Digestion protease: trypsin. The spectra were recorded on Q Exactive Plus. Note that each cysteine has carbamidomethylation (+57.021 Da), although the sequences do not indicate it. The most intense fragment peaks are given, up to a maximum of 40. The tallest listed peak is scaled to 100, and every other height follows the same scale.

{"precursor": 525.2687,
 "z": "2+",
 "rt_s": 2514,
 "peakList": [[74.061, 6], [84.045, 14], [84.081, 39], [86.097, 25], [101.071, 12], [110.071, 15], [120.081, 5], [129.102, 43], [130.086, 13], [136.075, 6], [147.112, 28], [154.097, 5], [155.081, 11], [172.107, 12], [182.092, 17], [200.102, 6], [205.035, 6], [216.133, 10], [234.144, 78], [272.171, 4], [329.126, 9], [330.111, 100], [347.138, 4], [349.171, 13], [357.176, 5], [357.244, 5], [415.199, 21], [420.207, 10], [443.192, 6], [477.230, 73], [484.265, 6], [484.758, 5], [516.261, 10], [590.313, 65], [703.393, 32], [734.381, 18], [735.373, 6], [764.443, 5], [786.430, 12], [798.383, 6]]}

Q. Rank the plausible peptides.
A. QAM[Oxidation]ILGADSK (secure)

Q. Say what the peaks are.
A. [(147.112, "y1"), (234.144, "y2"), (349.171, "y3"), (420.207, "y4"), (477.230, "y5"), (590.313, "y6"), (703.393, "y7"), (200.102, "b2"), (347.138, "b3"), (129.102, "y1-H2O"), (130.086, "y1-NH3"), (216.133, "y2-H2O"), (786.430, "y8-CH4SO"), (182.092, "b2-H2O"), (329.126, "b3-H2O"), (330.111, "b3-NH3"), (443.192, "b4-NH3"), (798.383, "b8-H2O"), (101.071, "a1"), (172.107, "a2"), (516.261, "precursor-H2O++"), (357.176, "int(LGAD)"), (84.045, "imm Q-NH3"), (84.081, "imm K-NH3"), (86.097, "imm L/I")]